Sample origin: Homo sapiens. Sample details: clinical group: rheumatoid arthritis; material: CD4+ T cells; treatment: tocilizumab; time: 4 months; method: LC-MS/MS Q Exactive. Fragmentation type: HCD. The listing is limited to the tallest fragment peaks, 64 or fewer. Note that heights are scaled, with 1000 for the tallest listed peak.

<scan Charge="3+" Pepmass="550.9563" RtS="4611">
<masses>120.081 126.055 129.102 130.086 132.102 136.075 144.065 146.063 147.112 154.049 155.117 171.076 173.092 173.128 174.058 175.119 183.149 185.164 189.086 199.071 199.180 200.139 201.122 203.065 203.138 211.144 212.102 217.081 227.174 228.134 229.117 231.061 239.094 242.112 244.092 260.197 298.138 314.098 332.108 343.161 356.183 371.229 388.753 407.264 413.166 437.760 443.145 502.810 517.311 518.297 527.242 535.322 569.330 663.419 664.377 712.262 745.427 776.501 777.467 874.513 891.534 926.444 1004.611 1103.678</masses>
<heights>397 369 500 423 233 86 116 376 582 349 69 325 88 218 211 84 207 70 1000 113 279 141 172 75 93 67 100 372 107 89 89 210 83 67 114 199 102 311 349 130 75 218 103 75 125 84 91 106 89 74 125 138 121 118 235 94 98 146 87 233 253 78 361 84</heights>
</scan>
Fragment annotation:
  147.112 y1 +K
  260.197 y2 +L
  407.264 y3 +F
  535.322 y4 +Q
  663.419 y5 +K
  776.501 y6 +L
  388.753 y6(2+)
  891.534 y7 +D
  1004.611 y8 +L
  502.810 y8(2+)
  1103.678 y9 +V
  217.081 b2 +SE
  332.108 b3 +D
  129.102 y1-H2O
  130.086 y1-NH3
  517.311 y4-H2O
  518.297 y4-NH3
  199.071 b2-H2O
  314.098 b3-H2O
  189.086 a2
  173.128 int TV-CO
  201.122 int TV
  203.065 int DD-CO
  229.117 int LD
  231.061 int DD
  120.081 Imm-F
Putative peptide: SEDDTVLDLKQFLK (0.99)
Mods: none
Monoisotopic mass: 1649.8512 Da
Mass error: -2.5 ppm
Organism: Homo sapiens
Neutral mass: 1649.847 Da
Order taken from the database: S1-E2, D4-T5